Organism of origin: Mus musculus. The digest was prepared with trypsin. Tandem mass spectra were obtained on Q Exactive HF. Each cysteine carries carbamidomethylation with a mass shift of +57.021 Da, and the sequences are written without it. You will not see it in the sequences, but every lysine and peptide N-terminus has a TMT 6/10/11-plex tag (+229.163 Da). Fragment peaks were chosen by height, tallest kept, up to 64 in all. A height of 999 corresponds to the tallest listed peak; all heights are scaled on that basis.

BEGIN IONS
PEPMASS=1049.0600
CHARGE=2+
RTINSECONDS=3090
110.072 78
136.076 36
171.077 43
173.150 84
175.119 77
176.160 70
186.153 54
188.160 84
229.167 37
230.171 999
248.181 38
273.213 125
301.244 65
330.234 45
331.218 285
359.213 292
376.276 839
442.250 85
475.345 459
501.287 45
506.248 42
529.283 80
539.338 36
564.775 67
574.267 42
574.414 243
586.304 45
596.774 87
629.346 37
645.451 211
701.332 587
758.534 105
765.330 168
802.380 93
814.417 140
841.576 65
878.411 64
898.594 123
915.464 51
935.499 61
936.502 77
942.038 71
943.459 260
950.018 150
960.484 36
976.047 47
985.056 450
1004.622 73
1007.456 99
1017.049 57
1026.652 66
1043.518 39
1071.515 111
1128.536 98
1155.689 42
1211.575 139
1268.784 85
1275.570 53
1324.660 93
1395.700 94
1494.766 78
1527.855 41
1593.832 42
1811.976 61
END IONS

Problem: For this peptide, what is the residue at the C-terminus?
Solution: Lysine, K.

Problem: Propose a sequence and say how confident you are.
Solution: {"EM(+15.99)SGDLEQGM(+15.99)LAVVK": "secure"}

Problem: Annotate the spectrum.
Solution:
230.171 cleaved tag
376.276 y1
701.332 b5-CH4SO
475.345 y2
359.213 b1
331.218 a1
943.459 b7-CH4SO
574.414 y3
645.451 y4
765.330 b5
814.417 b6-CH4SO
898.594 y7-CH4SO
1071.515 b8-CH4SO
758.534 y5
1007.456 b7
1128.536 b9-CH4SO
1268.784 y10-CH4SO
442.250 b2-CH4SO
529.283 b3-CH4SO
1026.652 y8-CH4SO
841.576 y6-CH4SO
878.411 b6
1017.049 parent-CH4SO²⁺
1275.570 b10-CH4SO
586.304 b4-CH4SO
1155.689 y9-CH4SO
506.248 b2
1527.855 y13-CH4SO

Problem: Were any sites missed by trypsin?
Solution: Count: 0.

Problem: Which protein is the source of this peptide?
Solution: Annexin A11 (Anxa11, P97384), residues 411 to 425.